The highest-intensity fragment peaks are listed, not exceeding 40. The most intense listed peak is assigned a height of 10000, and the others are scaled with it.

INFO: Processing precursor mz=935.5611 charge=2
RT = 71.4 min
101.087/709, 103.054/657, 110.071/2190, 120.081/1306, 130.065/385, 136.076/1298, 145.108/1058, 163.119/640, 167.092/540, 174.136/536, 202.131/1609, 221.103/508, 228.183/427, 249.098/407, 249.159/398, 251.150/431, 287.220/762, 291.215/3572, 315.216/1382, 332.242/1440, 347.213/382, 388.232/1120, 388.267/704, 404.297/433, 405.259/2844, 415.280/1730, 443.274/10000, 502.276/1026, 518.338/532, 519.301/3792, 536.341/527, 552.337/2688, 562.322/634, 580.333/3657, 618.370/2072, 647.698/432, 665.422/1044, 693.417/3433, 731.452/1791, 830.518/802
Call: [+144.1021]-GLQHLYALVLVNNK[+144.1021]
Est. probability: 0.99
PTMs: an iTRAQ 4-plex tag on the N-terminus and an iTRAQ 4-plex tag on K14; Calculated monoisotopic mass: 1869.1080 Da; Precursor mass error: -0.2 ppm; Share of listed intensity explained: 83%; Cleavages seen: 11 of 13; Source protein: Biglycan (BGN, P21810); Position in protein: 112-125; Protein's organism: Homo sapiens; Observed mass: 1869.108 Da; Stretches of unproven order: Y6-L8
Matched peaks:
- y1, 291.22
- y2, 405.26
- y3, 519.30
- y4, 618.37
- y5, 731.45
- y6, 830.52
- b1, 202.13
- b2, 315.22
- b3, 443.27
- b4, 580.33
- b5, 693.42
- y2-NH3, 388.23
- y3-NH3, 502.28
- b4-H2O, 562.32
- a1, 174.14
- a2, 287.22
- a3, 415.28
- a4, 552.34
- a5, 665.42
- int. HL, 251.15
- imm. H, 110.07
- imm. Y, 136.08
- intact tag, 145.11

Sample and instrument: The sample analysed here came from Homo sapiens. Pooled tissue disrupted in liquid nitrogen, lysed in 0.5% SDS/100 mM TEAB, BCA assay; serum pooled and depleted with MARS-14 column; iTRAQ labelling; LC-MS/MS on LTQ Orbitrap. Recorded for this sample: material: brain vessel tissue; groups in itraq mix: control and three intracranial aneurysm subgroups (pooled). The protein sample was treated with trypsin for digestion. MS/MS on LTQ Orbitrap, fragmentation by HCD.